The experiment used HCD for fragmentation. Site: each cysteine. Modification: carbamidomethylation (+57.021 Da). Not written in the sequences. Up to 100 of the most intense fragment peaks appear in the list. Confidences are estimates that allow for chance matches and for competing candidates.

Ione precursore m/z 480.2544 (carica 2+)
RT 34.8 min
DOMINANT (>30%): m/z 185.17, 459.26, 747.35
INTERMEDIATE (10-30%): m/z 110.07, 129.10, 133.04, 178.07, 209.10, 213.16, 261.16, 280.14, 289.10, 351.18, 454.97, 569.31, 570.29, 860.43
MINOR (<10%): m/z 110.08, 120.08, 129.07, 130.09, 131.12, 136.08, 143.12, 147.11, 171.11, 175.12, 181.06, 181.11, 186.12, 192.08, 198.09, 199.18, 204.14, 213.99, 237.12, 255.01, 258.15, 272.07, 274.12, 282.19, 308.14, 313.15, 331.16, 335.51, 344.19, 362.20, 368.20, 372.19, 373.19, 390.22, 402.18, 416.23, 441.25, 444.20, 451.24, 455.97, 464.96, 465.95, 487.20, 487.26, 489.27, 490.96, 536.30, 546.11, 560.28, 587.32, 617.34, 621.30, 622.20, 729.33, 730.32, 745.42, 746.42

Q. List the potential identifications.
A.
  VLCQPTGGK - 0.99

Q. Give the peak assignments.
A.
129.10	y1-H2O
130.09	y1-NH3
133.04	C(cam) immonium
147.11	y1
185.17	a2
186.12	y2-H2O
204.14	y2
213.16	b2
261.16	y3
274.12	int(LC)
289.10	int(CQ)
313.15	int(PTGG)
344.19	y4-H2O
362.20	y4
373.19	b3
402.18	int(LCQ)
441.25	y5-H2O
459.26	y5
487.20	int(CQPT)
569.31	y6-H2O
570.29	y6-NH3
587.32	y6
729.33	y7-H2O
730.32	y7-NH3
747.35	y7
860.43	y8